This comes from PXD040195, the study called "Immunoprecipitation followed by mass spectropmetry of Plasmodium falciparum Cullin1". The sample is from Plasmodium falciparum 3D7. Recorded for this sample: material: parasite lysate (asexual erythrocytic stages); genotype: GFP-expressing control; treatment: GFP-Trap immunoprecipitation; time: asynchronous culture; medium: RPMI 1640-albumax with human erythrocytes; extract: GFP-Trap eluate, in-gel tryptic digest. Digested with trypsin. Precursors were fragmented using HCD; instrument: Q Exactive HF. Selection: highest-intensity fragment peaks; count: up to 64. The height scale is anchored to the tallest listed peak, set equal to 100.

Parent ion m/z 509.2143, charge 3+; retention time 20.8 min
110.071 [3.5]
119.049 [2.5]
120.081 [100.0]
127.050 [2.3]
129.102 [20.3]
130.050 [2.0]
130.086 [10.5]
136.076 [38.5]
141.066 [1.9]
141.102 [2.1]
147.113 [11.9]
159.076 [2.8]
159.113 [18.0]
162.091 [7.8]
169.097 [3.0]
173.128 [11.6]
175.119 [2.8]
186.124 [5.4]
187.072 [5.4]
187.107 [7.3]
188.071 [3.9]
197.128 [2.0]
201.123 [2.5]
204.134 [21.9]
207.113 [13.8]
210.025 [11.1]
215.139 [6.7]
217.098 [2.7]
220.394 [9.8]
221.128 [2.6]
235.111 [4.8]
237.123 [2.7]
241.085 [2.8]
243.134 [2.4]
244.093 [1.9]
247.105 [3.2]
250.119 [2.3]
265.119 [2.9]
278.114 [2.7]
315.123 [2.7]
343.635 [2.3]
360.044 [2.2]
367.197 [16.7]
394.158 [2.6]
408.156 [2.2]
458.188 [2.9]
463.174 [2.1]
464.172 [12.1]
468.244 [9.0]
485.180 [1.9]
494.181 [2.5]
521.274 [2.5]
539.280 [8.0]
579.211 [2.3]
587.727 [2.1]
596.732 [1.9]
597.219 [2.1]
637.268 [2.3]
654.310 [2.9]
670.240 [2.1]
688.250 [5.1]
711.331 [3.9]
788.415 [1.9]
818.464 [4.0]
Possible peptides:
1. FSVSGEGEGDATYGK, carrying a sodium ion in place of a proton (+21.982 Da) at an undetermined site: good
Source protein: Green fluorescent protein (GFP, P42212) | Residues: 27-41
Interpreted peaks: 147.113 -> y1 | 204.134 -> y2 | 367.197 -> y3 | 468.244 -> y4 | 539.280 -> y5 | 654.310 -> y6 | 711.331 -> y7 | 596.732 -> y12^2+ | 235.111 -> b2 | 129.102 -> y1-H2O | 130.086 -> y1-NH3 | 186.124 -> y2-H2O | 187.107 -> y2-NH3 | 521.274 -> y5-H2O | 587.727 -> y12-H2O^2+ | 637.268 -> y13-H2O^2+ | 217.098 -> b2-H2O | 207.113 -> a2 | 159.076 -> int. GE-CO | 187.072 -> int. GE | 237.123 -> int. TY-CO | 244.093 -> int. GEG | 265.119 -> int. TY | 120.081 -> imm(F) | 136.076 -> imm(Y)